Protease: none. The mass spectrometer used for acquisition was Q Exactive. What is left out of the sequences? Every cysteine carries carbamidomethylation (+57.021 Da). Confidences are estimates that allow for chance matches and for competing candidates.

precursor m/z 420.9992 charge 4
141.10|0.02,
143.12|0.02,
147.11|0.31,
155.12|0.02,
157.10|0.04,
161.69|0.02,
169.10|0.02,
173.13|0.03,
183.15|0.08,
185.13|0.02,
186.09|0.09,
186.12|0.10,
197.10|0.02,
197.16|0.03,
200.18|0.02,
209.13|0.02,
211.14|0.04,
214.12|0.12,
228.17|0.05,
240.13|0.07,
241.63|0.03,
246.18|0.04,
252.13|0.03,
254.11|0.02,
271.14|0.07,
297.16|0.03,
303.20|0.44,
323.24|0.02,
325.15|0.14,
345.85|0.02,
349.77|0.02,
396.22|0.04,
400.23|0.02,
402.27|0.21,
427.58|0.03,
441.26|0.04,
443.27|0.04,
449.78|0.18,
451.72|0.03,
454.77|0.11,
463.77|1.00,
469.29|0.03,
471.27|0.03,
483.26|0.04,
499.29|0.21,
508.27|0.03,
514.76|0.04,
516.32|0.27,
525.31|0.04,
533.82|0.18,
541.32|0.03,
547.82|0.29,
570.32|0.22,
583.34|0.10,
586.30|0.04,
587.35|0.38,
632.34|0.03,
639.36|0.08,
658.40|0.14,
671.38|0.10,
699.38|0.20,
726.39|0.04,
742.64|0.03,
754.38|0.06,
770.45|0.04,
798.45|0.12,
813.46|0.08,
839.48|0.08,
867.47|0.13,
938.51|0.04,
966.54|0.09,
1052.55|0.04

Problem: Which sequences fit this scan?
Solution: KVLDAVRGSPAANVGVK - very strong

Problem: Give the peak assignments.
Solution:
463.77 → b9++
303.20 → y3+
587.35 → y6+
147.11 → y1+
547.82 → b11++
516.32 → y5+
570.32 → y6-NH3+
402.27 → y4+
499.29 → y5-NH3+
214.12 → int. NV
454.77 → b9-H2O++
186.12 → int. NV-CO
583.34 → b12++
186.09 → int. AN
271.14 → int. NVG
240.13 → int. PAA
228.17 → b2+
211.14 → b2-NH3+
157.10 → int. VG
246.18 → y2+
400.23 → int. VRGS
323.24 → b3-H2O+
141.10 → int. PA-CO
200.18 → a2+
169.10 → int. PA